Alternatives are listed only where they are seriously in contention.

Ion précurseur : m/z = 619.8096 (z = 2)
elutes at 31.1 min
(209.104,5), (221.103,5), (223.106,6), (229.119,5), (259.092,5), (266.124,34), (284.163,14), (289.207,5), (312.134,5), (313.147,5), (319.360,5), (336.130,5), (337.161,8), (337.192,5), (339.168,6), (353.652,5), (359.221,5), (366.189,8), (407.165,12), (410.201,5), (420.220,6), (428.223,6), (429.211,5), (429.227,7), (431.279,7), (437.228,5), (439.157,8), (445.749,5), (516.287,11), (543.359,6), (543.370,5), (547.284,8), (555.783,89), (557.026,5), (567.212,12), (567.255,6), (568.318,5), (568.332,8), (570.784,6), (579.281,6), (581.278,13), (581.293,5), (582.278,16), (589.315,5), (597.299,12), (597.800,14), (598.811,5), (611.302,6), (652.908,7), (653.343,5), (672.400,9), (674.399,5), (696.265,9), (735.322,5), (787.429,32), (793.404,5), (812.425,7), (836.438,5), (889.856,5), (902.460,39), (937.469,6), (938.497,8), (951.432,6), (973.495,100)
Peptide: [Carbamidomethyl]-AHADDELAALR
How sure: likely
Not ruled out: AH[Carbamidomethyl]ADDELAALR - unlikely
Too few site-determining ions to place the modification firmly.
Fragment annotation (top candidate): 209.10 [internal HA], 266.12 [b2], 337.16 [b3], 439.16 [internal HADD], 543.36 [y5], 555.78 [y10++], 567.21 [b5], 611.30 [parent-NH3++], 672.40 [y6], 696.27 [b6], 787.43 [y7], 902.46 [y8], 951.43 [b9], 973.50 [y9]

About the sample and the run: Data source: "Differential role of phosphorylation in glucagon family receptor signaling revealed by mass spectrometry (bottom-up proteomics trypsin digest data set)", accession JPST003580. Source organism: Homo sapiens. Enzymatic digestion was performed using trypsin.